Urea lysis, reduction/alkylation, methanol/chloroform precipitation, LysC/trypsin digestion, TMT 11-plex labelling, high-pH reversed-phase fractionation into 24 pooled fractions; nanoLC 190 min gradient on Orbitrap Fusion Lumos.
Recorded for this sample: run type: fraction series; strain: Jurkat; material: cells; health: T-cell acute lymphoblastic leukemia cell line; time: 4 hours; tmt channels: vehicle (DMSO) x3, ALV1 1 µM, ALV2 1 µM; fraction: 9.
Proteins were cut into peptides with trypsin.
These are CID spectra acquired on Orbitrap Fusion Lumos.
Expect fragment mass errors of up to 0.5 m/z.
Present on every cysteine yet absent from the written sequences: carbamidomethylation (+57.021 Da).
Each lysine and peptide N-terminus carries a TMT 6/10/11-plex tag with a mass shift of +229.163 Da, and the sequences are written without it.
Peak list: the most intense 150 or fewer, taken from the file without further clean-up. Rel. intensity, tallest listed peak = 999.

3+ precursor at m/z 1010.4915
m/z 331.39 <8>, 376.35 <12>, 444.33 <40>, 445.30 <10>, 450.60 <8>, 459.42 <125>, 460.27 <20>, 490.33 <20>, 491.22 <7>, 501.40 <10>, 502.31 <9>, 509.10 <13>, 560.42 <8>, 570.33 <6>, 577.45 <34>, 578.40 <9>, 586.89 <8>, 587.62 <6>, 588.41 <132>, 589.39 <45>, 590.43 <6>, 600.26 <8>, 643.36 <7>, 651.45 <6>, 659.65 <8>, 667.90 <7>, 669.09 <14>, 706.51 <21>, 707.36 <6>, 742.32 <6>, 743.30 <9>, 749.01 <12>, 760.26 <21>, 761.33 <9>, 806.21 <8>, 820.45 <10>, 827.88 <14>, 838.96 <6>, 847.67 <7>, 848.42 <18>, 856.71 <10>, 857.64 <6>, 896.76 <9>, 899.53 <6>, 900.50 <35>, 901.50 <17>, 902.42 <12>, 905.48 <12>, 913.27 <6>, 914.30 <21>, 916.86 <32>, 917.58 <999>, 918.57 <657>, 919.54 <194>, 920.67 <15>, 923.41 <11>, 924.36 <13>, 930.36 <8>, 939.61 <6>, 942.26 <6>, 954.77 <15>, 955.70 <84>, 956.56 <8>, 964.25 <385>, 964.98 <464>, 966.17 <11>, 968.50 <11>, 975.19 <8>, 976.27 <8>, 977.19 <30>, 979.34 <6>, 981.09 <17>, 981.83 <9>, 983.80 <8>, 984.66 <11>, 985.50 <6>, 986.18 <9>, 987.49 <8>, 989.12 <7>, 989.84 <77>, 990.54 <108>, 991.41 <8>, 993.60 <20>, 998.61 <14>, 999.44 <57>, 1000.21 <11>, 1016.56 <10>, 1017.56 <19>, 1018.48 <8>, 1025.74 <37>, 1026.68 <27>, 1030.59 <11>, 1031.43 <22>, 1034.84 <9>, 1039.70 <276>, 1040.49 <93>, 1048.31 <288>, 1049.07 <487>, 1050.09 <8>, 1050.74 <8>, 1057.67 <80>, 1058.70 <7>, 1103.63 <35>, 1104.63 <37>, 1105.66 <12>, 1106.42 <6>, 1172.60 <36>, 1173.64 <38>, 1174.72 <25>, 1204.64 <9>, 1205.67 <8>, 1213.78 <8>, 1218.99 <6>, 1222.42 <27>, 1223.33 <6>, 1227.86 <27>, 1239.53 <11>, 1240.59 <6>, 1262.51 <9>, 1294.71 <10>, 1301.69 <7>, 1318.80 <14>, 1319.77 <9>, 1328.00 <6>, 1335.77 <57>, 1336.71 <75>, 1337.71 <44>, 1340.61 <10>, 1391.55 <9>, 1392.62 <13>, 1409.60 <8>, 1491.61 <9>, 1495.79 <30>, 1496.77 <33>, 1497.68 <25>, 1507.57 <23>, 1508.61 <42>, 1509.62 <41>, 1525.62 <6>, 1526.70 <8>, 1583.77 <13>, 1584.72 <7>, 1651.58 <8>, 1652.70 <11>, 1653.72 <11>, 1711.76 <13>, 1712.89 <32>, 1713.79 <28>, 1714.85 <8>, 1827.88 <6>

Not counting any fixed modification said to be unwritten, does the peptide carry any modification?
No, nothing to report.

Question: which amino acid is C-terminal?
Residue: lysine (K).

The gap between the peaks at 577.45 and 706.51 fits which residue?
Here the gap is 129.06, a match for glutamate (E) with its residue mass of 129.04.

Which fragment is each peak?
444.33 (b_2); 445.30 (b_2 iso1); 459.42 (y_6++); 577.45 (y_3); 578.40 (y_3 iso1); 588.41 (b_4); 589.39 (b_4 iso1); 706.51 (y_4); 707.36 (y_4 iso1); 900.50 (y_6-NH3); 901.50 (y_6-NH3 iso1); 917.58 (y_6); 918.57 (y_6 iso1); 964.25 (b_15++); 1025.74 (b_8); 1026.68 (b_8 iso1); 1048.31 (b_17-H2O++); 1103.63 (y_8); 1172.60 (b_9); 1335.77 (b_10); 1495.79 (b_11); 1496.77 (b_11 iso1)

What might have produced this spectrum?
TIGSPPNEFYCSENTSVPNESNK
Match confidence: very strong